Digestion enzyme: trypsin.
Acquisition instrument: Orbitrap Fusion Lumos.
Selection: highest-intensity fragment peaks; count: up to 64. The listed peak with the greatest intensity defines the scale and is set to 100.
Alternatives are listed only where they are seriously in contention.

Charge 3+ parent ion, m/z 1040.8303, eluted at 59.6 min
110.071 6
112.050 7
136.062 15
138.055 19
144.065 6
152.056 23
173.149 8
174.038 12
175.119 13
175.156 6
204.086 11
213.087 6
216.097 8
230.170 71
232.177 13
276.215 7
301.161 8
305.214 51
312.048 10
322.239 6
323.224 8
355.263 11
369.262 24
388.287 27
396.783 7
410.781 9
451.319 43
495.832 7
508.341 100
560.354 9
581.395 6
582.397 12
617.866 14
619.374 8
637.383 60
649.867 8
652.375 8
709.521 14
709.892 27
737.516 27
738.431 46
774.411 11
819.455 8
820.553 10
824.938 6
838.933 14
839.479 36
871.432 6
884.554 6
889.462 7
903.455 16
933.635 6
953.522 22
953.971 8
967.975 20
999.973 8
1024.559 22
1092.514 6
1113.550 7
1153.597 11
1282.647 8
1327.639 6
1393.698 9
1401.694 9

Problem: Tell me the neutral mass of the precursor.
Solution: 3119.469 Da, found by subtracting 1.00728 from the m/z and multiplying the difference by 3.

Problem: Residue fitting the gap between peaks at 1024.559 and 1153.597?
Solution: The spacing comes out at 129.038. That corresponds to glutamate (E), residue mass 129.043.

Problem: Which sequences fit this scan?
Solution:
- (tmtpro)-K(tmtpro)M(ox)LGEDS(ph)DEEEEANTTEGK(tmtpro), 99%

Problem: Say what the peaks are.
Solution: 451.319 -> y1; 508.341 -> y2; 637.383 -> y3; 738.431 -> y4; 839.479 -> y5; 953.522 -> y6; 1024.559 -> y7; 1153.597 -> y8; 1282.647 -> y9; 737.516 -> b1; 369.262 -> b1^2; 884.554 -> b2; 649.867 -> b6^2; 619.374 -> y3-H2O; 820.553 -> b2-CH4SO; 933.635 -> b3-CH4SO; 999.973 -> b12-H3PO4^2; 1092.514 -> b14-H3PO4^2; 709.521 -> a1; 216.097 -> internal-NT; 305.214 -> whole tag

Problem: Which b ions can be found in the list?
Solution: b1, b2 and b6.

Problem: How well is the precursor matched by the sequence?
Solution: Calculation gives m/z 1040.8298, hence an error of +0.5 ppm.

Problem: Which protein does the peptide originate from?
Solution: Solute carrier family 4 (anion exchanger), member 1, adaptor protein (Slc4a1ap, E9PX68), residues 252 to 270.